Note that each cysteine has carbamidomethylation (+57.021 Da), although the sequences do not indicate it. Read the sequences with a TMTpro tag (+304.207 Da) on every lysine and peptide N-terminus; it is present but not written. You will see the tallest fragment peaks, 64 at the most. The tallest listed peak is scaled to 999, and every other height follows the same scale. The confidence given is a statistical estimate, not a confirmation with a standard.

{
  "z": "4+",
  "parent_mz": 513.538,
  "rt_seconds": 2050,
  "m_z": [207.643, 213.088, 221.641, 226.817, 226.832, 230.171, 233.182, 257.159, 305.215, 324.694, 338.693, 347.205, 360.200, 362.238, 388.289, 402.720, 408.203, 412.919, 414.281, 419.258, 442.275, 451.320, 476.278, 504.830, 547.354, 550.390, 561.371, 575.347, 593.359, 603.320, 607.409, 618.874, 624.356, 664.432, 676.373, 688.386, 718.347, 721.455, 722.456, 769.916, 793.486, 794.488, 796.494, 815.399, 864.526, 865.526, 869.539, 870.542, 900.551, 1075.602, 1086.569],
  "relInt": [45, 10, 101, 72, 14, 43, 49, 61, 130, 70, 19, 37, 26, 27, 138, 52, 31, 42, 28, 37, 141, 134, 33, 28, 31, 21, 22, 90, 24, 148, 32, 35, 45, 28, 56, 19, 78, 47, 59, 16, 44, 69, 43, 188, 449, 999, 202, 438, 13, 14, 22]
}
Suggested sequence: HAYQKPDGSVGQR
How sure: 0.99
Competing matches: n/a
Mods: only the fixed ones
Elemental formula: C77[13C]14H145N23[15N]4O26
Matched intensity: 26%
Cleavages seen: 8 of 12
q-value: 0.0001
Protein: Putative 2-nitropropane dioxygenase (Bd1705, Q6MMD1)
Position in protein: 384-396
Organism: Bdellovibrio bacteriovorus
Observed mass: 2050.123 Da
Identified fragments: 221.641 is b1^2, 257.159 is b2^2, 305.215 is tag ion, 338.693 is b3^2, 360.200 is y3, 402.720 is b4^2, 408.203 is y8^2, 412.919 is b5^3, 414.281 is a1, 442.275 is b1, 603.320 is y6, 618.874 is b5^2, 624.356 is y9^2, 676.373 is b3, 688.386 is y10^2, 718.347 is y7, 769.916 is y11^2, 815.399 is y8

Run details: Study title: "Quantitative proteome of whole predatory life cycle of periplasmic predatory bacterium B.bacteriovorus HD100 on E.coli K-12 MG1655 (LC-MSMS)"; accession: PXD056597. Organism: Bdellovibrio bacteriovorus HD100. Sample conditions: strain: HD100 and K-12 MG1655; material: cell pellet; genotype: wild type; medium: Ca/HEPES buffer. For digestion, trypsin was used. Which instrument? Orbitrap Fusion Lumos.